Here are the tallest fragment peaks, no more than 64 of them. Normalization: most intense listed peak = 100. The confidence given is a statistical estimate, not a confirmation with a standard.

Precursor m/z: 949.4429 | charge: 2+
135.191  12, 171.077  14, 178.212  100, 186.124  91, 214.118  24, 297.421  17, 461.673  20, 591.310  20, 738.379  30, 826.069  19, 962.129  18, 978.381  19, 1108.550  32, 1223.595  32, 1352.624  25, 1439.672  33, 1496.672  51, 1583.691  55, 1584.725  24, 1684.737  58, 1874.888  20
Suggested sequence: NVTSGSEDEQIFSETVR (99%)
Molecular formula: C78H124N22O33 | Theoretical neutral mass: 1896.8701 Da | Backbone bonds with an ion: 9 of 16 | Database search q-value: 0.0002 | Taxon: Trichoplusia ni
Ion assignments: a2 (186.124); y15 (1684.737); y14 (1583.691); y13 (1496.672); y12 (1439.672); y10 (1223.595); y9 (1108.550); y6 (738.379); y11 (1352.624); b2 (214.118); y5 (591.310)

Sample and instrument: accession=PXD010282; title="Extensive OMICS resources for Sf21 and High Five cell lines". Organisms in this study: Spodoptera frugiperda and Trichoplusia ni. The proteins were cleaved with trypsin. Processing: isotope clusters collapsed and converted to charge 1; other peaks left as measured.